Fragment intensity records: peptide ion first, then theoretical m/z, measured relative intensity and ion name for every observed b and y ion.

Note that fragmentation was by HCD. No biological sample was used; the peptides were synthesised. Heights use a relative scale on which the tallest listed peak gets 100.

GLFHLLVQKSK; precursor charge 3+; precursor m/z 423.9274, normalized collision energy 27
147.113 4.4 "y1"
171.113 16.8 "b2"
181.624 0.6 "y3^2"
234.145 13.1 "y2"
245.653 2.1 "y4^2"
284.666 0.4 "b5^2"
295.187 6.5 "y5^2"
341.208 3.7 "b6^2"
351.729 2.1 "y6^2"
362.240 14.1 "y3"
390.742 0.8 "b7^2"
408.271 5.2 "y7^2"
454.771 0.3 "b8^2"
455.240 5.0 "b4"
476.801 44.2 "y8^2"
490.298 26.1 "y4"
550.335 100.0 "y9^2"
562.335 1.1 "b10^2"
568.324 11.9 "b5"
589.367 20.6 "y5"
606.877 1.4 "y10^2"
681.408 19.3 "b6"
702.451 11.6 "y6"
780.477 3.7 "b7"
815.535 18.4 "y7"
908.535 1.0 "b8"
952.594 0.3 "y8"

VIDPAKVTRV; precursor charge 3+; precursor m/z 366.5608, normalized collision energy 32
213.160 3.7 "b2"
274.187 2.1 "y2"
301.703 8.5 "y5^2"
328.187 2.4 "b3"
337.221 9.4 "y6^2"
375.235 30.6 "y3"
385.748 100.0 "y7^2"
443.261 19.3 "y8^2"
474.303 61.8 "y4"
499.803 4.0 "y9^2"
602.398 62.7 "y5"
673.436 60.9 "y6"
770.488 34.5 "y7"
885.515 3.3 "y8"

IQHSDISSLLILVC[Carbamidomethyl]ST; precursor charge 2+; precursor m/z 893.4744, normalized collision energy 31
367.128 63.9 "y3"
379.209 10.0 "b3"
491.254 42.0 "b9^2"
547.796 46.4 "b10^2"
581.268 14.5 "b5"
604.338 25.5 "b11^2"
694.352 25.3 "b6"
781.384 10.8 "b7"
868.416 19.4 "b8"
981.500 62.1 "b9"
1094.584 100.0 "b10"
1207.668 44.8 "b11"
1320.752 15.2 "b12"
1419.821 12.3 "b13"

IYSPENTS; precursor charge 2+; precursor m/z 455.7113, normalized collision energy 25
106.050 7.4 "y1"
207.098 4.5 "y2"
277.155 100.0 "b2"
364.187 13.9 "b3"
634.268 5.2 "y6"
704.325 3.9 "b6"

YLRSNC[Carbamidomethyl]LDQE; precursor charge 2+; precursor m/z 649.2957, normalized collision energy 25
148.060 14.9 "y1"
276.119 34.2 "y2"
277.155 9.4 "b2"
391.146 23.3 "y3"
397.684 14.6 "b6^2"
433.256 14.2 "b3"
454.226 9.1 "b7^2"
504.230 6.3 "y4"
511.740 55.5 "b8^2"
567.764 5.4 "y9^2"
575.769 39.0 "b9^2"
634.331 16.7 "b5"
664.261 4.6 "y5"
794.361 33.3 "b6"
865.336 1.8 "y7"
907.445 90.2 "b7"
1021.437 14.1 "y8"
1022.472 100.0 "b8"
1134.521 1.4 "y9"
1150.531 17.7 "b9"

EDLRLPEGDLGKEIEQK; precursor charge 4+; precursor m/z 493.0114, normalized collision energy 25
147.113 4.8 "y1"
245.077 2.3 "b2"
259.153 0.6 "y4^2"
275.171 8.3 "y2"
314.177 0.6 "b5^2"
315.519 0.9 "y8^3"
323.674 0.3 "y5^2"
353.861 0.6 "y9^3"
362.703 0.2 "b6^2"
372.868 0.6 "y10^3"
387.721 1.3 "y6^2"
404.214 2.7 "y3"
416.232 9.4 "y7^2"
427.224 0.4 "b7^2"
448.233 47.1 "y12^3"
472.774 27.2 "y8^2"
485.928 3.9 "y13^3"
513.249 0.7 "b9^2"
514.262 1.2 "b4"
517.298 3.5 "y4"
530.288 9.7 "y9^2"
537.962 27.8 "y14^3"
558.798 82.3 "y10^2"
575.656 23.2 "y15^3"
598.301 0.4 "b11^2"
613.999 13.6 "y16^3"
623.320 51.0 "y11^2"
627.346 2.4 "b5"
646.341 5.7 "y5"
671.846 100.0 "y12^2"
726.870 0.2 "b13^2"
728.388 4.8 "y13^2"
774.436 1.1 "y6"
783.412 0.6 "b14^2"
831.457 4.0 "y7"
944.541 1.3 "y8"
1025.490 0.4 "b9"
1059.568 0.3 "y9"
1116.589 1.0 "y10"
1195.595 0.3 "b11"

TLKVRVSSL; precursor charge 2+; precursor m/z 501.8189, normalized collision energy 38
132.102 10.3 "y1"
215.139 9.3 "b2"
219.134 9.3 "y2"
299.705 3.1 "b5^2"
306.166 1.1 "y3"
343.234 0.5 "b3"
349.240 0.6 "b6^2"
392.756 1.1 "b7^2"
394.753 18.1 "y7^2"
405.234 0.6 "y4"
436.272 1.4 "b8^2"
442.302 2.8 "b4"
451.295 4.6 "y8^2"
561.336 17.4 "y5"
598.404 2.9 "b5"
660.404 63.0 "y6"
697.472 0.6 "b6"
784.504 1.1 "b7"
788.499 100.0 "y7"
871.536 1.2 "b8"
901.583 5.7 "y8"